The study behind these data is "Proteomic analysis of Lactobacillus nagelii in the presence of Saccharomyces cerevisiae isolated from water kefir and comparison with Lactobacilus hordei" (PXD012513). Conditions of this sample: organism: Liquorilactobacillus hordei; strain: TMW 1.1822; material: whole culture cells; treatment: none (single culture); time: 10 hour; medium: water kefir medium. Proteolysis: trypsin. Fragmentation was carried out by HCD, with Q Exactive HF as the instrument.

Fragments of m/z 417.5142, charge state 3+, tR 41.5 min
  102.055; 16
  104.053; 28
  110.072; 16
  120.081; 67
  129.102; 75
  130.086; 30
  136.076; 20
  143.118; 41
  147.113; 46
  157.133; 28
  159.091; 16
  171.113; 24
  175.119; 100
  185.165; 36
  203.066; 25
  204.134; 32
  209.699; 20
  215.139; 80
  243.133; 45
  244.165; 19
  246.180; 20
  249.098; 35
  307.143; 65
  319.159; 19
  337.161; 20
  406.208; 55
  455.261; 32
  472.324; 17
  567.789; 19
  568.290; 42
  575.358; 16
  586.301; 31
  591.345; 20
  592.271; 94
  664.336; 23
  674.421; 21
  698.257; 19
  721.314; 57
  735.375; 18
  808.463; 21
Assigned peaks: 147.113 -> y1 +K; 307.143 -> y2 +C[+57.0215]; 406.208 -> y3 +V; 337.161 -> b3 +AQH; 698.257 -> b6 +MDD; 129.102 -> y1-H2O; 130.086 -> y1-NH3; 104.053 -> Imm-M; 110.072 -> Imm-H; 120.081 -> Imm-F
Assignment: AQHMDDFVC[+57.0215]K, 99%
Modifications: carbamidomethylation on C9; Molecular formula: C52H79N15O17S2; Precursor error: -1.0 ppm; Matched intensity: 30%; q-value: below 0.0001; Protein: CTP synthase (pyrG, A0A3S6QNI2); Residues: 254-263; Organism: Liquorilactobacillus hordei; Neutral mass: 1249.521 Da; Residues the ladder does not order: A1-H3, M4-D6